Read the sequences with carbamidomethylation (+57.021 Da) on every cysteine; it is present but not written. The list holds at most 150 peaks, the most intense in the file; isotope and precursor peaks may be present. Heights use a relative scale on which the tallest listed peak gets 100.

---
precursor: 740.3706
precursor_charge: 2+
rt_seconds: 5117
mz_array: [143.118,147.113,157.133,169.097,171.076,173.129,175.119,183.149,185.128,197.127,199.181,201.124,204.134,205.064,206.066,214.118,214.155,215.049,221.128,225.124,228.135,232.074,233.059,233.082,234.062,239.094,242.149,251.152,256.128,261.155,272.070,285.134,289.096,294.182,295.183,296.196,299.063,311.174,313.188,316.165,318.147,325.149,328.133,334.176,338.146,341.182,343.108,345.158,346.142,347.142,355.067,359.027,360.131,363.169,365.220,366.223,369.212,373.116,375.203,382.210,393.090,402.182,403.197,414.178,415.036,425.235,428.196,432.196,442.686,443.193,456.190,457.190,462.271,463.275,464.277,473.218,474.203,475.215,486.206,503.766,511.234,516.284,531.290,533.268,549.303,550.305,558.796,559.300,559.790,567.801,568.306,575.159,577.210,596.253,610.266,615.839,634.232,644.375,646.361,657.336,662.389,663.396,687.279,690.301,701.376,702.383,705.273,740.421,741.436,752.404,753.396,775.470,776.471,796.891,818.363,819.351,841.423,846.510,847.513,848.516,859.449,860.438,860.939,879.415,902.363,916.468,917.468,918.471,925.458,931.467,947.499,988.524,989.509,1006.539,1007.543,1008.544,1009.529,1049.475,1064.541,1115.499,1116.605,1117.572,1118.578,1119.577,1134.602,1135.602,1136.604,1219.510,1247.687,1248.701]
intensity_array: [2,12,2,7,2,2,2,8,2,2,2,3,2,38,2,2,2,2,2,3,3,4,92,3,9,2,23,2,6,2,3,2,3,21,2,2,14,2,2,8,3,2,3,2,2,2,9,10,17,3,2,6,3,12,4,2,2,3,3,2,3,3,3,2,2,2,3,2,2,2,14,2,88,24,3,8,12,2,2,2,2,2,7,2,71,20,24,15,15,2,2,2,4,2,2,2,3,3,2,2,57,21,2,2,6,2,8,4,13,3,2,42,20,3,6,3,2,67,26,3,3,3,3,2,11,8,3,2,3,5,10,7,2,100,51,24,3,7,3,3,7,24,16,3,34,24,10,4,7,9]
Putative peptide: CALQCAILSPAFK as its M+1 isotope
Reliability: 65%
Could also be: CALQ[+0.9840]CAILSPAFK (prob. 25%)
The extra dalton could be deamidation or an isotope peak.
Observed mass: 1478.727 Da (M+1 peak)
Matched peaks under the best match:
y9 1006.539
y4 462.271
y5 549.303
y8 846.510
y6 662.389
y9 isotope 1007.543
y7 775.470
y10 1134.602
y8 isotope 847.513
y4 isotope 463.275
y9 2nd isotope 1008.544
y10-H2O^2 558.796
y10-NH3 1117.572
y10 isotope 1135.602
int LQ 242.149
y2 294.182
y6 isotope 663.396
y5 isotope 550.305
y7 isotope 776.471
y10-NH3 isotope 1118.578
y10-H2O^2 isotope 559.300
b4-NH3 456.190
y1 147.113
b3 345.158
y10 2nd isotope 1136.604
y11 isotope 1248.701
b4 473.218
int PAF 316.165
y5-H2O 531.290
int PA 169.097
y9-H2O 988.524
y11 1247.687
int SPA 256.128
y3 365.220
b2 232.074
int SPAF 403.197
y8 2nd isotope 848.516
y10-NH3 2nd isotope 1119.577
int QC 289.096
int LQC 402.182
int QCA 360.131
int LS 201.124
y4 2nd isotope 464.277
y6-H2O 644.375
int LQ-CO 214.155
y11-NH3^2 615.839
y9-NH3 989.509
y10^2 isotope 568.306
int AL 185.128
y2 isotope 295.183
y10^2 567.801
int ALQ 313.188
int LSPA 369.212
int AL-CO 157.133
b4-NH3 isotope 457.190
y3 isotope 366.223
int LS-CO 173.129

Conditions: Species: Homo sapiens. The sample: strain: NB4; material: cells; medium: RPMI-1640; method: label-free nanoLC-MS/MS, Q Exactive, Top10 HCD. Note that fragmentation was by HCD.